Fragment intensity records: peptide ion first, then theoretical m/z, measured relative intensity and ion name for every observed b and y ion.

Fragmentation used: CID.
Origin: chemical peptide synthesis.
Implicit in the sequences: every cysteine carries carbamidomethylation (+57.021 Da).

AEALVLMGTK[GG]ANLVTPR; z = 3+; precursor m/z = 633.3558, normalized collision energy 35
201.087 (150) [b2+] 272.172 (310) [y2+] 350.211 (50) [y6++] 373.219 (529) [y3+] 385.208 (190) [b4+] 385.730 (90) [y7++] 472.288 (909) [y4+] 484.277 (330) [b5+]
506.799 (380) [y8++] 557.322 (340) [y9++] 564.808 (110) [b10++] 585.372 (809) [y5+] 597.361 (390) [b6+] 600.326 (120) [b11++] 651.353 (629) [y11++] 657.348 (190) [b12++]
699.415 (519) [y6+] 707.895 (709) [y12++] 713.890 (519) [b13++] 728.401 (440) [b7+] 757.430 (939) [y13++] 763.424 (100) [b14++] 770.452 (210) [y7+] 785.423 (130) [b8+]
813.948 (450) [b15++] 849.490 (999) [y15++] 862.474 (30) [b16++] 886.470 (140) [b9+] 914.011 (30) [y16++] 1012.590 (10) [y8+] 1113.637 (20) [y9+] 1128.608 (50) [b10+]
1199.645 (40) [b11+]

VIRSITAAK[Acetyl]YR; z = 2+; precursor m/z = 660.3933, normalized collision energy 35
213.160 (40) [b2+] 325.685 (20) [y5++] 335.716 (30) [b6++] 338.182 (90) [y2+] 369.261 (280) [b3+] 371.235 (20) [b7++] 406.753 (20) [b8++] 432.751 (30) [y7++]
456.293 (130) [b4+] 476.267 (10) [y8++] 491.806 (130) [b9++] 508.288 (100) [y3+] 554.317 (250) [y9++] 569.377 (90) [b5+] 573.338 (30) [b10++] 579.325 (240) [y4+]
610.859 (100) [y10++] 650.362 (280) [y5+] 670.425 (40) [b6+] 741.462 (130) [b7+] 751.410 (659) [y6+] 812.499 (300) [b8+] 864.494 (340) [y7+] 951.526 (999) [y8+]
982.604 (559) [b9+] 1145.668 (280) [b10+]

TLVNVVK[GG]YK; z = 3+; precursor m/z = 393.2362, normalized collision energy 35
147.113 (50) [y1+] 155.592 (20) [y2++] 215.139 (200) [b2+] 276.661 (30) [y3++] 310.176 (180) [y2+] 314.207 (100) [b3+] 326.195 (80) [y4++] 375.729 (170) [y5++]
428.250 (230) [b4+] 432.751 (50) [y6++] 434.766 (40) [b7++] 482.285 (999) [y7++] 516.298 (90) [b8++] 527.319 (460) [b5+] 538.827 (30) [y8++] 552.314 (679) [y3+]
626.387 (20) [b6+] 651.382 (70) [y4+] 750.451 (20) [y5+]

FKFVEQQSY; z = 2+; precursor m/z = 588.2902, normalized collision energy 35
182.081 (170) [y1+] 269.113 (360) [y2+] 276.171 (380) [b2+] 397.172 (210) [y3+] 423.239 (70) [b3+] 454.237 (50) [b7++] 497.753 (480) [b8++] 522.307 (999) [b4+]
525.230 (360) [y4+] 651.350 (669) [b5+] 654.273 (500) [y5+] 753.341 (70) [y6+] 779.409 (360) [b6+] 900.410 (679) [y7+] 907.467 (689) [b7+] 994.499 (599) [b8+]
1028.505 (20) [y8+]